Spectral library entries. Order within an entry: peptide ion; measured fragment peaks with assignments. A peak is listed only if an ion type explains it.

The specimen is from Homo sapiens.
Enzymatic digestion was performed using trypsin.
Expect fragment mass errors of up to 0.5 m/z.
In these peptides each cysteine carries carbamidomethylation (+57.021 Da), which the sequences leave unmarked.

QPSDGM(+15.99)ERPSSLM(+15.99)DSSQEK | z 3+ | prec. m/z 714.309
900.45 100.0 b8-17 / 690.85 97.5 y12^2+ / 958.66 85.7 y17^2+ / 612.95 68.6 y11^2+ / 744.11 66.9 b7-17 /
857.37 65.1 y15^2+ / 840.43 55.8 y7 / 989.15 54.7 b18-18^2+ or b18-17^2+ / 755.43 51.8 y13^2+ / 1224.41 33.6 y11 /
825.83 15.5 b15^2+ / 520.68 14.9 y9^2+ / 1284.49 12.3 b12-17 / 1225.28 12.2 y11 M+1
Conf.: almost certain